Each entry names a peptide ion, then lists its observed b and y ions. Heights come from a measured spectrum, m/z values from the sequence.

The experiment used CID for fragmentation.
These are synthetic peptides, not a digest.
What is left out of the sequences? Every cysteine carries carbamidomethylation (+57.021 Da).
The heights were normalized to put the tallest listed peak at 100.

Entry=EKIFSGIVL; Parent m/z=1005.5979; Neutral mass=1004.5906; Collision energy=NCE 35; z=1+
Mz 371.229; int 7; ion b_3
Mz 518.297; int 19; ion b_4
Mz 605.329; int 2; ion b_5
Mz 635.376; int 5; ion y_6
Mz 662.351; int 11; ion b_6
Mz 748.460; int 3; ion y_7
Mz 775.435; int 71; ion b_7
Mz 874.503; int 100; ion b_8
Mz 876.555; int 6; ion y_8

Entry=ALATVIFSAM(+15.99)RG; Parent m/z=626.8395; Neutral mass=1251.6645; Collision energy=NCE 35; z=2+
Mz 185.128; int 2; ion b_2
Mz 232.140; int 3; ion y_2
Mz 256.166; int 4; ion b_3
Mz 357.213; int 8; ion b_4
Mz 379.176; int 14; ion y_3
Mz 399.202; int 4; ion y_7++
Mz 450.213; int 29; ion y_4
Mz 456.282; int 31; ion b_5
Mz 499.260; int 4; ion y_9++
Mz 534.779; int 16; ion y_10++
Mz 537.245; int 58; ion y_5
Mz 569.366; int 38; ion b_6
Mz 589.324; int 60; ion b_11++
Mz 591.321; int 13; ion y_11++
Mz 684.313; int 79; ion y_6
Mz 716.434; int 22; ion b_7
Mz 797.397; int 100; ion y_7
Mz 803.466; int 11; ion b_8
Mz 874.503; int 8; ion b_9
Mz 896.466; int 18; ion y_8
Mz 997.514; int 10; ion y_9
Mz 1021.539; int 8; ion b_10
Mz 1068.551; int 6; ion y_10

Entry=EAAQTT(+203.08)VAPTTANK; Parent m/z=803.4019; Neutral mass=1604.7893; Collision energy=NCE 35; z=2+
Mz 501.230; int 1; ion b_5
Mz 631.341; int 12; ion y_6
Mz 702.378; int 100; ion y_7
Mz 703.362; int 6; ion y_12++

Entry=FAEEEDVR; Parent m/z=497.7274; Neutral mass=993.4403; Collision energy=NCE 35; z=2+
Mz 175.119; int 8; ion y_1
Mz 219.113; int 38; ion b_2
Mz 274.187; int 55; ion y_2
Mz 348.155; int 12; ion b_3
Mz 389.214; int 19; ion y_3
Mz 424.193; int 3; ion y_7++
Mz 477.198; int 11; ion b_4
Mz 518.257; int 20; ion y_4
Mz 606.241; int 4; ion b_5
Mz 647.299; int 38; ion y_5
Mz 721.268; int 38; ion b_6
Mz 776.342; int 100; ion y_6
Mz 820.336; int 3; ion b_7
Mz 847.379; int 15; ion y_7

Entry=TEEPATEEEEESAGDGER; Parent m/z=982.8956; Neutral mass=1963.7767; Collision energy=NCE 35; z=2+
Mz 360.140; int 2; ion b_3
Mz 361.183; int 9; ion y_3
Mz 476.210; int 2; ion y_4
Mz 528.230; int 4; ion b_5
Mz 533.231; int 11; ion y_5
Mz 604.269; int 9; ion y_6
Mz 629.278; int 2; ion b_6
Mz 691.301; int 21; ion y_7
Mz 758.320; int 5; ion b_7
Mz 803.329; int 100; ion y_15++
Mz 820.343; int 10; ion y_8
Mz 867.850; int 23; ion y_16++
Mz 887.363; int 8; ion b_8
Mz 932.372; int 1; ion y_17++
Mz 949.386; int 11; ion y_9
Mz 1016.405; int 4; ion b_9
Mz 1078.428; int 10; ion y_10
Mz 1145.448; int 3; ion b_10
Mz 1207.471; int 16; ion y_11
Mz 1274.491; int 9; ion b_11
Mz 1336.514; int 11; ion y_12
Mz 1361.523; int 2; ion b_12
Mz 1432.560; int 5; ion b_13
Mz 1437.561; int 9; ion y_13
Mz 1489.581; int 1; ion b_14
Mz 1508.598; int 2; ion y_14
Mz 1604.608; int 3; ion b_15
Mz 1605.651; int 15; ion y_15
Mz 1790.672; int 1; ion b_17

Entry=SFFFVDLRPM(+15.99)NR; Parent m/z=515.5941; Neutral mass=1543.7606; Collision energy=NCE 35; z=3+
Mz 235.108; int 11; ion b_2
Mz 382.176; int 5; ion b_3
Mz 401.721; int 9; ion y_6++
Mz 459.235; int 4; ion y_7++
Mz 506.766; int 2; ion b_8++
Mz 508.769; int 6; ion y_8++
Mz 529.245; int 1; ion b_4
Mz 533.250; int 1; ion y_4
Mz 582.303; int 24; ion y_9++
Mz 655.837; int 100; ion y_10++
Mz 743.340; int 1; ion b_6

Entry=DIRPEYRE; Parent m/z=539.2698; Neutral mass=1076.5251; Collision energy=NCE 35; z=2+
Mz 385.219; int 2; ion b_3
Mz 425.214; int 3; ion y_6++
Mz 465.743; int 3; ion b_7++
Mz 467.225; int 9; ion y_3
Mz 482.272; int 100; ion b_4
Mz 611.315; int 7; ion b_5
Mz 693.320; int 6; ion y_5

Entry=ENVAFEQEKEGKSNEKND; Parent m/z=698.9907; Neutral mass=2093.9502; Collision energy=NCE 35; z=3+
Mz 244.093; int 4; ion b_2
Mz 248.088; int 4; ion y_2
Mz 343.161; int 2; ion b_3
Mz 376.183; int 1; ion y_3
Mz 446.212; int 12; ion y_8++
Mz 505.225; int 2; ion y_4
Mz 561.267; int 3; ion b_5
Mz 574.781; int 12; ion y_10++
Mz 602.778; int 5; ion b_10++
Mz 619.268; int 8; ion y_5
Mz 639.302; int 1; ion y_11++
Mz 690.309; int 9; ion b_6
Mz 703.331; int 2; ion y_12++
Mz 706.300; int 5; ion y_6
Mz 738.852; int 2; ion b_13++
Mz 767.853; int 35; ion y_13++
Mz 834.395; int 2; ion y_7
Mz 841.387; int 57; ion y_14++
Mz 876.905; int 100; ion y_15++
Mz 891.417; int 2; ion y_8
Mz 924.442; int 22; ion b_16++
Mz 926.440; int 49; ion y_16++
Mz 1204.548; int 2; ion b_10

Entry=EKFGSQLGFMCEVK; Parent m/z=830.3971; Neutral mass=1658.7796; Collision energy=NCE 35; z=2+
Mz 246.181; int 5; ion y_2
Mz 258.145; int 4; ion b_2
Mz 375.224; int 4; ion y_3
Mz 405.213; int 15; ion b_3
Mz 424.219; int 1; ion b_8++
Mz 462.235; int 4; ion b_4
Mz 497.753; int 1; ion b_9++
Mz 535.254; int 20; ion y_4
Mz 549.267; int 4; ion b_5
Mz 556.267; int 1; ion y_9++
Mz 628.294; int 1; ion y_11++
Mz 643.289; int 3; ion b_11++
Mz 666.295; int 31; ion y_5
Mz 677.325; int 6; ion b_6
Mz 701.828; int 9; ion y_12++
Mz 707.810; int 2; ion b_12++
Mz 757.344; int 7; ion b_13++
Mz 765.876; int 32; ion y_13++
Mz 790.409; int 15; ion b_7
Mz 813.363; int 54; ion y_6
Mz 847.431; int 3; ion b_8
Mz 870.385; int 100; ion y_7
Mz 983.469; int 47; ion y_8
Mz 994.499; int 8; ion b_9
Mz 1111.527; int 15; ion y_9
Mz 1125.540; int 8; ion b_10
Mz 1198.559; int 15; ion y_10
Mz 1255.581; int 44; ion y_11
Mz 1285.570; int 3; ion b_11
Mz 1402.649; int 54; ion y_12
Mz 1414.613; int 15; ion b_12
Mz 1513.681; int 11; ion b_13

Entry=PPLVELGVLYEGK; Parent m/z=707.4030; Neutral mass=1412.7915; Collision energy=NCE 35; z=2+
Mz 204.134; int 7; ion y_2
Mz 308.197; int 13; ion b_3
Mz 333.177; int 16; ion y_3
Mz 354.700; int 1; ion y_6++
Mz 383.211; int 2; ion y_7++
Mz 407.265; int 33; ion b_4
Mz 439.753; int 10; ion y_8++
Mz 496.240; int 38; ion y_4
Mz 504.274; int 2; ion y_9++
Mz 536.308; int 36; ion b_5
Mz 553.808; int 6; ion y_10++
Mz 609.324; int 32; ion y_5
Mz 610.350; int 21; ion y_11++
Mz 649.392; int 30; ion b_6
Mz 658.877; int 100; ion y_12++
Mz 765.414; int 60; ion y_7
Mz 805.482; int 42; ion b_8
Mz 878.498; int 44; ion y_8
Mz 918.566; int 55; ion b_9
Mz 1007.541; int 60; ion y_9
Mz 1081.629; int 22; ion b_10
Mz 1106.609; int 44; ion y_10
Mz 1210.672; int 45; ion b_11
Mz 1219.693; int 23; ion y_11
Mz 1267.693; int 7; ion b_12
Mz 1316.746; int 22; ion y_12

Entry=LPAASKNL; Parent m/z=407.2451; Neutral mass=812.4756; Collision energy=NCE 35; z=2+
Mz 211.144; int 10; ion b_2
Mz 246.145; int 2; ion y_2
Mz 282.181; int 4; ion b_3
Mz 302.177; int 2; ion y_6++
Mz 341.698; int 3; ion b_7++
Mz 350.703; int 100; ion y_7++
Mz 353.218; int 4; ion b_4
Mz 374.240; int 2; ion y_3
Mz 440.250; int 1; ion b_5
Mz 461.272; int 6; ion y_4
Mz 532.309; int 7; ion y_5
Mz 568.345; int 7; ion b_6
Mz 603.346; int 26; ion y_6
Mz 682.388; int 2; ion b_7
Mz 700.399; int 9; ion y_7

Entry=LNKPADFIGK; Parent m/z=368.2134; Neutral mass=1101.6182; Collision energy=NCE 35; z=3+
Mz 204.134; int 7; ion y_2
Mz 228.134; int 5; ion b_2
Mz 232.647; int 5; ion y_4++
Mz 290.160; int 2; ion y_5++
Mz 317.218; int 10; ion y_3
Mz 320.177; int 6; ion b_6++
Mz 356.229; int 4; ion b_3
Mz 374.205; int 2; ion y_7++
Mz 393.711; int 3; ion b_7++
Mz 438.253; int 39; ion y_8++
Mz 464.287; int 10; ion y_4
Mz 478.764; int 3; ion b_9++
Mz 495.274; int 100; ion y_9++
Mz 579.314; int 4; ion y_5
Mz 639.346; int 2; ion b_6
Mz 747.404; int 9; ion y_7
Mz 786.414; int 2; ion b_7